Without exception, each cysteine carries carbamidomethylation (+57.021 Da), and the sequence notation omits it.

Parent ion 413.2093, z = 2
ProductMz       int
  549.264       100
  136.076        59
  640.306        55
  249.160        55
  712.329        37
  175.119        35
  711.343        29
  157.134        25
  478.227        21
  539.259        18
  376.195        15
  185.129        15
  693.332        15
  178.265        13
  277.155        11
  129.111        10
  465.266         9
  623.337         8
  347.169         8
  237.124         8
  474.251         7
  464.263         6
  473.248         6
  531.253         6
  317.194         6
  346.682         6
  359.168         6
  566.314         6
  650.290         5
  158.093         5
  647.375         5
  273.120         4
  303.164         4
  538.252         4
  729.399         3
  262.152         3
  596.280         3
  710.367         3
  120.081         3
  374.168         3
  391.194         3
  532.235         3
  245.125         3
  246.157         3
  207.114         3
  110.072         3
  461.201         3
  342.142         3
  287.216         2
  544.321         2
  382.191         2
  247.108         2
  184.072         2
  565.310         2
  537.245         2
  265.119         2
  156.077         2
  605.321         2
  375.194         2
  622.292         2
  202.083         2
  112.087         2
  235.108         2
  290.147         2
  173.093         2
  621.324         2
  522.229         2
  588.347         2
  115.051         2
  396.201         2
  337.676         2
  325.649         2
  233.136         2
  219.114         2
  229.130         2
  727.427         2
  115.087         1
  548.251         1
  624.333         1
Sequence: LYASTDR [confident, 99%]
Modified residues: none | Formula: C35H56N10O13 | Explained intensity: 49% | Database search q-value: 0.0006 | Protein's organism: Rhizobium etli | Order taken from the database: none
Fragment assignments: 112.087: immonium R-NH3, 136.076: immonium Y, 158.093: y1-NH3, 175.119: y1, 207.114: int. YA-CO, 235.108: int. YA, 249.160: a2, 273.120: y2-NH3, 277.155: b2, 290.147: y2, 374.168: y3-NH3, 391.194: y3, 461.201: y4-NH3, 478.227: y4, 531.253: y5-H2O, 532.235: y5-NH3, 549.264: y5, 712.329: y6

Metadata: Sample species: Rhizobium etli CFN 42. Sample conditions: strain: CFN42; material: free-living cells; setting: free-living culture; time: 6 h growth; medium: minimal medium with ammonium chloride and succinate. Enzymatic digestion was performed using trypsin. The measurements used LTQ as the mass spectrometer and HCD for fragmentation.